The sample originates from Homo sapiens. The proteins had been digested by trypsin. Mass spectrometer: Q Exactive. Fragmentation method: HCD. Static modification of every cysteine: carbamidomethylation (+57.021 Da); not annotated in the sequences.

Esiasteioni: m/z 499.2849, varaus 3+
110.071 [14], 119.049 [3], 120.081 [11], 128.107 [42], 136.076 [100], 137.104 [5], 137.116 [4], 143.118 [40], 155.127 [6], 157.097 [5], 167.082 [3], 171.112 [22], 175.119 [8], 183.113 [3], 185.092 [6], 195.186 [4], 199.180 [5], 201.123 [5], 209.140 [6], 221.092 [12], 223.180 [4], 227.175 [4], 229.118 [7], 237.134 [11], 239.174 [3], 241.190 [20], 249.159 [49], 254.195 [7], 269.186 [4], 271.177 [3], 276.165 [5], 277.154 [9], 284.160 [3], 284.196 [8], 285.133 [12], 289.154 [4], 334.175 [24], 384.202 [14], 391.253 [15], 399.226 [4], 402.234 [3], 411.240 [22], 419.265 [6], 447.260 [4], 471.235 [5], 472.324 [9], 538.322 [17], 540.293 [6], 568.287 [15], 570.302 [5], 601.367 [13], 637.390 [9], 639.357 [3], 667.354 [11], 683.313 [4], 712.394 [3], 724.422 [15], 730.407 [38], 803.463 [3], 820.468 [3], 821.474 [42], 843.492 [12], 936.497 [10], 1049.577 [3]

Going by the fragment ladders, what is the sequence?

Converting the precursor at m/z 499.2849 (3+) to neutral mass gives 1494.833 Da.

y ions, from the C-terminus, starting at water plus a proton (19.018):
y1 155.127: +136.109 = K(+8.01)
y2 254.195: +99.068 = V
y3 391.253: +137.058 = H
y4 538.322: +147.069 = F
y5 637.390: +99.068 = V
y6 724.422: +87.032 = S
y7 821.474: +97.052 = P
y8 936.497: +115.023 = D
y9 1049.577: +113.080 = L/I
Last y ion to whole peptide (MH+): 446.26 = a gap, not read here

b series, read from the N-terminus, beginning at a proton (1.007):
b2 277.154: +276.147 = tentatively L/I + Y, order unknown
b3 334.175: +57.021 = G
b4 447.260: +113.085 = L/I

Reading, N- to C-terminus: <gap 276.147>GLLDPSVFHVK(+8) (unresolved stretches are given as masses). L stands for leucine or isoleucine, which have the same mass.

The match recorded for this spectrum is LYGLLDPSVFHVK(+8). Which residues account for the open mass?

The gap of 276.147 is LY, calculated 276.147.
Total: 1494.833 Da calculated, 1494.833 Da from the precursor.

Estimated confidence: very high
Fragment assignments: 155.127 (y(1)); 254.195 (y(2)); 391.253 (y(3)); 538.322 (y(4)); 637.390 (y(5)); 724.422 (y(6)); 821.474 (y(7)); 411.240 (y(7)^2+); 936.497 (y(8)); 1049.577 (y(9)); 277.154 (b(2)); 334.175 (b(3)); 447.260 (b(4)); 137.116 (y(1)-18); 803.463 (y(7)-18); 402.234 (y(7)-18^2+); 249.159 (a(2)); 419.265 (a(4)); 143.118 (internal GL-28); 157.097 (internal PS-28); 167.082 (internal PS-18); 171.112 (internal GL); 185.092 (internal PS); 199.180 (internal LL-28); 201.123 (internal LD-28); 209.140 (internal HV-28); 221.092 (internal YG); 227.175 (internal LL); 229.118 (internal LD); 237.134 (internal HV); 284.160 (internal PSV); 284.196 (internal GLL); 285.133 (internal FH); 384.202 (internal VFH); 399.226 (internal GLLD); 471.235 (internal SVFH); 568.287 (internal PSVFH); 667.354 (internal PSVFHV); 110.071 (immonium H); 120.081 (immonium F); 136.076 (immonium Y)